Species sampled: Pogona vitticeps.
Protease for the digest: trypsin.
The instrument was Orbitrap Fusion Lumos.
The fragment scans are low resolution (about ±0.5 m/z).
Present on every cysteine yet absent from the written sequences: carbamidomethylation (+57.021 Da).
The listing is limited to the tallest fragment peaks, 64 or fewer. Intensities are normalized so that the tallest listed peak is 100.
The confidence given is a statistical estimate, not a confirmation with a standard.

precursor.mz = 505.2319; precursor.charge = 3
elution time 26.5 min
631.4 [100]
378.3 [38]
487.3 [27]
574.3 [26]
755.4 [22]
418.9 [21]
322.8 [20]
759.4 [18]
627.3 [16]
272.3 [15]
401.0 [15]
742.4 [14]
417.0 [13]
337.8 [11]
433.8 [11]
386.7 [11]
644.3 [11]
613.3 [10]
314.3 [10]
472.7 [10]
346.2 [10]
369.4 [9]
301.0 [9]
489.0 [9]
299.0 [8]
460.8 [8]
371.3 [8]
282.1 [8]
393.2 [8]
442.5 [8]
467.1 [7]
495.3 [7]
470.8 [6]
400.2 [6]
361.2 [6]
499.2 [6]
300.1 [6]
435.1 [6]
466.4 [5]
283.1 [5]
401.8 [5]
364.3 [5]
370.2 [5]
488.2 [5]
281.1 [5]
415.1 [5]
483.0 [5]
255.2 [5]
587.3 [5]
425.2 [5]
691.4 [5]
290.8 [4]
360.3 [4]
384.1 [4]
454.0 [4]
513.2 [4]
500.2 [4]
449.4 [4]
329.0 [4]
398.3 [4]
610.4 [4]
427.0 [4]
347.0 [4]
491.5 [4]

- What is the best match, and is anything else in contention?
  {"M[+15.9949]LHDNQQGSSQPR": "99%"}

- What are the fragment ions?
  272.3  y2
400.2  y3
487.3  y4
574.3  y5
631.4  y6
759.4  y7
398.3  b3
513.2  b4
314.3  b5 2+
755.4  b6
378.3  b6 2+
255.2  y2-NH3
742.4  y7-NH3
371.3  y7-H2O 2+
627.3  b5 or y11 2+
488.2  y4 isotope